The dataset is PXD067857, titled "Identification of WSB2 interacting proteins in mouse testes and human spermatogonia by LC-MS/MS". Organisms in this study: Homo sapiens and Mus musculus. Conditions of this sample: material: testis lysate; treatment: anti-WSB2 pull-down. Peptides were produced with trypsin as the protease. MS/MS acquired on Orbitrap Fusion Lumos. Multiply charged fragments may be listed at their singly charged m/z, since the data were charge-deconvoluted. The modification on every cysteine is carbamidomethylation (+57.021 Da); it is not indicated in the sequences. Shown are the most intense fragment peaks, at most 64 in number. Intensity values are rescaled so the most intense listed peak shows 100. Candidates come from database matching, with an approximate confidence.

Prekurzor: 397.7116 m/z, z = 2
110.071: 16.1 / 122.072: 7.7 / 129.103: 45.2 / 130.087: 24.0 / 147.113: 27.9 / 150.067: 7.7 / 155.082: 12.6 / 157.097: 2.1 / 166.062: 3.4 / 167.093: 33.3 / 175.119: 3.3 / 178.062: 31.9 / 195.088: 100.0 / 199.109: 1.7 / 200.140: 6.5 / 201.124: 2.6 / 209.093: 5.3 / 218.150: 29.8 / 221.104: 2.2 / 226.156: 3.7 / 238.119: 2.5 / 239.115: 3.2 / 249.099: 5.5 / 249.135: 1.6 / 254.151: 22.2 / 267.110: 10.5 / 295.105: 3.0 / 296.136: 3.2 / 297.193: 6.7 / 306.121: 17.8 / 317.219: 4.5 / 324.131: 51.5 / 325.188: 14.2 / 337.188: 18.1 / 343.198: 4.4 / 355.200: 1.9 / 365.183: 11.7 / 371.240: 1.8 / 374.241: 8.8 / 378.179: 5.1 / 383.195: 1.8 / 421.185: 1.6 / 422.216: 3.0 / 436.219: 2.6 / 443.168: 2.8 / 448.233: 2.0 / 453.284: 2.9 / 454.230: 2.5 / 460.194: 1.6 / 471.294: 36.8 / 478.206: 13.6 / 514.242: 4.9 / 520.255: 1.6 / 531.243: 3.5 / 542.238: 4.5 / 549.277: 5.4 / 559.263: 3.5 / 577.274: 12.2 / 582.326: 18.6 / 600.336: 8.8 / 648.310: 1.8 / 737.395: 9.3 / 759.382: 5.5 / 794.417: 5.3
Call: GHEPGVAK
Est. probability: 0.99
Modified residues: none | Molecular formula: C34H55N11O11 | Termini: one end was not made by the enzyme | Order taken from the database: none
What each peak is:
110.071: 16.1 "imm. H" / 122.072: 7.7 "n/a" / 129.103: 45.2 "y1-H2O" / 130.087: 24.0 "y1-NH3" / 147.113: 27.9 "y1" / 150.067: 7.7 "n/a" / 155.082: 12.6 "int PG" / 157.097: 2.1 "int GV" / 166.062: 3.4 "n/a" / 167.093: 33.3 "a2" / 175.119: 3.3 "n/a" / 178.062: 31.9 "n/a" / 195.088: 100.0 "b2" / 199.109: 1.7 "n/a" / 200.140: 6.5 "y2-H2O" / 201.124: 2.6 "y2-NH3" / 209.093: 5.3 "n/a" / 218.150: 29.8 "y2" / 221.104: 2.2 "n/a" / 226.156: 3.7 "n/a" / 238.119: 2.5 "n/a" / 239.115: 3.2 "int HE-CO" / 249.099: 5.5 "int HE-H2O" / 249.135: 1.6 "n/a" / 254.151: 22.2 "int PGV" / 267.110: 10.5 "int HE" / 295.105: 3.0 "n/a" / 296.136: 3.2 "a3" / 297.193: 6.7 "n/a" / 306.121: 17.8 "b3-H2O" / 317.219: 4.5 "y3" / 324.131: 51.5 "b3" / 325.188: 14.2 "int PGVA" / 337.188: 18.1 "n/a" / 343.198: 4.4 "n/a" / 355.200: 1.9 "n/a" / 365.183: 11.7 "n/a" / 371.240: 1.8 "n/a" / 374.241: 8.8 "y4" / 378.179: 5.1 "n/a" / 383.195: 1.8 "int EPGV" / 421.185: 1.6 "b4" / 422.216: 3.0 "n/a" / 436.219: 2.6 "n/a" / 443.168: 2.8 "n/a" / 448.233: 2.0 "n/a" / 453.284: 2.9 "n/a" / 454.230: 2.5 "n/a" / 460.194: 1.6 "b5-H2O" / 471.294: 36.8 "y5" / 478.206: 13.6 "b5" / 514.242: 4.9 "n/a" / 520.255: 1.6 "n/a" / 531.243: 3.5 "n/a" / 542.238: 4.5 "n/a" / 549.277: 5.4 "a6" / 559.263: 3.5 "b6-H2O" / 577.274: 12.2 "b6" / 582.326: 18.6 "y6-H2O" / 600.336: 8.8 "y6" / 648.310: 1.8 "b7" / 737.395: 9.3 "y7" / 759.382: 5.5 "n/a" / 794.417: 5.3 "parent"